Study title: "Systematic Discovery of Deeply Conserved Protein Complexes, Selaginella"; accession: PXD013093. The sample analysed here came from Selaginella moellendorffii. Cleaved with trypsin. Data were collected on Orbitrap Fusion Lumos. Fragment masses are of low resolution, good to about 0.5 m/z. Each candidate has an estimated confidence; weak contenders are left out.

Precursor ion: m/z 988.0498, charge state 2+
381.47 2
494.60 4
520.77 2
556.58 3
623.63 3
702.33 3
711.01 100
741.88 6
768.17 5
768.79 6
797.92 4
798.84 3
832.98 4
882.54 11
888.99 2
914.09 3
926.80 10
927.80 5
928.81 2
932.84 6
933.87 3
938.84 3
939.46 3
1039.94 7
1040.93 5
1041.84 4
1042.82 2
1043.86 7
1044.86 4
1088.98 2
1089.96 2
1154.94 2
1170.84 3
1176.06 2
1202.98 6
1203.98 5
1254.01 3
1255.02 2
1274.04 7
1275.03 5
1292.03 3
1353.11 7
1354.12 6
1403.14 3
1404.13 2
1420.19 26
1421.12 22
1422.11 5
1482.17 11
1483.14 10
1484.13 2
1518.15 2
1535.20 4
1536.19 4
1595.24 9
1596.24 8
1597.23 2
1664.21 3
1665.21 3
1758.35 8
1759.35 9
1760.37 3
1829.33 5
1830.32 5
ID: VLVEDPSFRPLVELYAK
How sure: very strong
Could also be: none close
Modifications: none
Monoisotopic mass: 1974.0826 Da
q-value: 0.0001
Observed mass: 1974.085 Da
Residues whose order the peaks leave open: L2-V3, P6-F8, P10-L11
Peak annotations: 381.47 (y3), 494.60 (y4), 623.63 (y5), 932.84 (y8), 1088.98 (y9), 1420.19 (y12), 1535.20 (y13), 1664.21 (y14), 938.84 (y16++), 556.58 (b5), 1043.86 (b9), 1254.01 (b11), 1353.11 (b12), 1482.17 (b13), 1595.24 (b14), 1758.35 (b15), 1829.33 (b16), 1403.14 (y12-NH3), 1518.15 (y13-NH3), 933.87 (y8 M+1), 1044.86 (b9 M+1), 1089.96 (y9 M+1), 1255.02 (b11 M+1), 1354.12 (b12 M+1), 1404.13 (y12-NH3 M+1), 1421.12 (y12 M+1), 1483.14 (b13 M+1), 1536.19 (y13 M+1), 1596.24 (b14 M+1), 1665.21 (y14 M+1), 1759.35 (b15 M+1), 1830.32 (b16 M+1)